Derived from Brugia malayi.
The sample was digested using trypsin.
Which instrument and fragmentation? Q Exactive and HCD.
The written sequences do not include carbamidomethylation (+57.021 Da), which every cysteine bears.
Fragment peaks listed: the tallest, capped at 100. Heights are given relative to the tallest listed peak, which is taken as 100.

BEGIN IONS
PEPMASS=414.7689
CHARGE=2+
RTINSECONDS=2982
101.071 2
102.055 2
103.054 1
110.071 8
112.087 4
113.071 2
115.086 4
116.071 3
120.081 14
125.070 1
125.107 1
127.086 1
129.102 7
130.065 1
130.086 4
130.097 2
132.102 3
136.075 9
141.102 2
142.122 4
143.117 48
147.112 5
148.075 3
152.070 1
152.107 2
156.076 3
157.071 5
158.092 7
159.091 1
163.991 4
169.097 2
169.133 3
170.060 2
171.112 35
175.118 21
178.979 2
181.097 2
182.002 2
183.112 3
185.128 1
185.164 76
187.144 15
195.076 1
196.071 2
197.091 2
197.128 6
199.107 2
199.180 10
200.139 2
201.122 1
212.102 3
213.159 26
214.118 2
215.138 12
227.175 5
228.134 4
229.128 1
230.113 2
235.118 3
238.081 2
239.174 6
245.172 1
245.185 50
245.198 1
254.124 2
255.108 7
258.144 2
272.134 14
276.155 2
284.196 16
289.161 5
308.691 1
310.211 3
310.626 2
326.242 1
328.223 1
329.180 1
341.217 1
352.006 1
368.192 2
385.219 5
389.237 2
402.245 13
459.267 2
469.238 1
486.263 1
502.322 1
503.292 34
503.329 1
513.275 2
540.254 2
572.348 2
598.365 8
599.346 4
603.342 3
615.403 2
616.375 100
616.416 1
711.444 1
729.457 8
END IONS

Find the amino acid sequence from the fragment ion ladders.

The precursor ion (m/z 414.7689, charge 2+) has a neutral mass of 827.523 Da.

y series, read from the C-terminus, beginning at water plus a proton (19.018):
y1 175.118: +156.100 = R
y2 289.161: +114.043 = N
y3 402.245: +113.084 = L/I
y4 503.292: +101.047 = T
y5 616.375: +113.083 = L/I
y6 729.457: +113.082 = L/I
Gap from the last y ion to MH+: 99.07 = V

b ladder as read from the N-terminus, with a proton (1.007) as the base:
b2 213.159: +212.152 = maybe L/I + V; order not shown
b3 326.242: +113.083 = L/I

The spectrum matches VILTLNR, whose calculated mass is 827.523 Da. The ladders do not distinguish L from I.

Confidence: 99%
Ion assignments: {"112.087": "immonium R-NH3", "158.092": "y1-NH3", "175.118": "y1", "185.164": "a2", "187.144": "int LT-CO", "197.128": "int LT-H2O", "199.180": "int IL-CO", "200.139": "int LN-CO", "213.159": "b2", "215.138": "int LT", "227.175": "int IL", "228.134": "int LN", "272.134": "y2-NH3", "289.161": "y2", "308.691": "y5++", "310.211": "int ILT-H2O", "326.242": "b3", "328.223": "int ILT", "329.180": "int TLN", "385.219": "y3-NH3", "402.245": "y3", "486.263": "y4-NH3", "503.292": "y4", "598.365": "y5-H2O", "599.346": "y5-NH3", "616.375": "y5", "711.444": "y6-H2O", "729.457": "y6"}